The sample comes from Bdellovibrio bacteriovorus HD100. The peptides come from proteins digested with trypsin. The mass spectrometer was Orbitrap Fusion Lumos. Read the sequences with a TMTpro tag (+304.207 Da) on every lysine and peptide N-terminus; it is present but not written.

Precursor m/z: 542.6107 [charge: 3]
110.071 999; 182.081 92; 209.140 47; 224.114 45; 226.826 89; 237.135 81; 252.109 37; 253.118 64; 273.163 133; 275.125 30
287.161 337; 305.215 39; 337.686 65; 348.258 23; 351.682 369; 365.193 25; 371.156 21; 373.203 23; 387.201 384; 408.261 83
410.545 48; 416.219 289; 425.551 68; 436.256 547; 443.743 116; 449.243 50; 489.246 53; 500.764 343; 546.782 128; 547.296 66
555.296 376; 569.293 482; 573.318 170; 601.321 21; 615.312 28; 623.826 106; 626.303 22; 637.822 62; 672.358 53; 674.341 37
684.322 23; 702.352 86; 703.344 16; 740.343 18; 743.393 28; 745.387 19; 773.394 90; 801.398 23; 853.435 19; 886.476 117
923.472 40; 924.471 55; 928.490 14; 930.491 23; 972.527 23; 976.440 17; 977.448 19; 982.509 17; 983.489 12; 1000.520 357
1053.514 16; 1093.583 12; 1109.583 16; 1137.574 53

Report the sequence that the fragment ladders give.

The precursor is at m/z 542.6107, its charge is 3+, and its neutral mass is 1624.810 Da.

y ions in order from the C-terminus, measured from water plus a proton (19.018):
y1 182.081: +163.063 = Y
y2 253.118: +71.037 = A
y4 489.246: +236.128 = a gap that may be H + V (this step gives no order)
y5 626.303: +137.057 = H
y6 740.343: +114.040 = N
y7 853.435: +113.092 = L/I
y8 924.471: +71.036 = A
y9 1053.514: +129.043 = E
Last y ion to MH+: 572.30 = a gap that may be H + M, after taking off the terminal +304.21 (this step gives no order)

b ions in order from the N-terminus, measured from a proton (1.007):
b1 436.256: +435.249 = M with the terminal +304.21
b2 573.318: +137.062 = H
b3 702.352: +129.034 = E
b4 773.394: +71.042 = A
b5 886.476: +113.082 = L/I
b6 1000.520: +114.044 = N
b7 1137.574: +137.054 = H

From these steps alone: MHEALNH[gap 236.128]AY. Mass does not tell L from I, so L stands for either.

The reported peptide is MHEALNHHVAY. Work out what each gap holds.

The gap of 236.128 is HV, calculated 236.127.
Calculated mass 1624.810 Da; observed 1624.810 Da.

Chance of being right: 0.99
Ion assignments: y1 182.08, y2 253.12, y4 489.25, y5 626.30, y6 740.34, y7 853.44, y8 924.47, y9 1053.51, b1 436.26, b2 573.32, b2(2+) 287.16, b3 702.35, b3(2+) 351.68, b4 773.39, b4(2+) 387.20, b5 886.48, b5(2+) 443.74, b6 1000.52, b6(2+) 500.76, b7 1137.57, b7(2+) 569.29, b8(2+) 637.82, b6-H2O 982.51, b6-NH3 983.49, a1 408.26, a6 972.53, a7 1109.58, int HV-CO 209.14, int NH-CO 224.11, int HV 237.14, int NH 252.11, int HH 275.13, int LNH 365.19, imm H 110.07, tag ion 305.22